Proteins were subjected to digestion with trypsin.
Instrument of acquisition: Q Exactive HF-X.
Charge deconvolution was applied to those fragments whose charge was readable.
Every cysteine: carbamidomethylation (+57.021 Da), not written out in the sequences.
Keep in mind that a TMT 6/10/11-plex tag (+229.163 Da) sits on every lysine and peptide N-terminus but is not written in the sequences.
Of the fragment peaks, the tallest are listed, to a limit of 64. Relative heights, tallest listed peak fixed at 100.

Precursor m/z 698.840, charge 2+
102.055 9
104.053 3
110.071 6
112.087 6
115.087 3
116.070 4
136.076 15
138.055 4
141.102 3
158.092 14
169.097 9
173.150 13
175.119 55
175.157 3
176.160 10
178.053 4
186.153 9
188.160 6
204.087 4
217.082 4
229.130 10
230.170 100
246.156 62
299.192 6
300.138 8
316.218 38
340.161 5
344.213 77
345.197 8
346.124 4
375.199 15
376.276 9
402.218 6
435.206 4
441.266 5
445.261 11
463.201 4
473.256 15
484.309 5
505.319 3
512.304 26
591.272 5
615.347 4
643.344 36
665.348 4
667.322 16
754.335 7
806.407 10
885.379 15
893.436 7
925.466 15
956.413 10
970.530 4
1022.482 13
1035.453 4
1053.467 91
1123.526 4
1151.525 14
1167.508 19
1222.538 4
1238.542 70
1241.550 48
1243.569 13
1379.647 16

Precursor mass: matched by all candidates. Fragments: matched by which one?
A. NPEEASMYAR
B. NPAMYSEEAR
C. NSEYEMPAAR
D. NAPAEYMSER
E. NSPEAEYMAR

It is B, NPAMYSEEAR.

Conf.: almost certain
Peak annotations: 102.055 -> immonium E | 104.053 -> immonium M | 112.087 -> immonium R-NH3 | 136.076 -> immonium Y | 141.102 -> int. PA-CO | 158.092 -> y1-NH3 | 169.097 -> int. PA | 175.119 -> y1 | 217.082 -> int. SE | 229.130 -> y2-NH3 | 230.170 -> tag ion | 246.156 -> y2 | 300.138 -> int. PAM | 316.218 -> a1 | 344.213 -> b1 | 346.124 -> int. SEE | 375.199 -> y3 | 441.266 -> b2 | 463.201 -> int. PAMY | 484.309 -> a3 | 512.304 -> b3 | 591.272 -> y5 | 615.347 -> a4 | 643.344 -> b4 | 754.335 -> y6 | 806.407 -> b5 | 885.379 -> y7 | 893.436 -> b6 | 956.413 -> y8 | 1022.482 -> b7 | 1035.453 -> y9-H2O | 1053.467 -> y9 | 1123.526 -> a8 | 1151.525 -> b8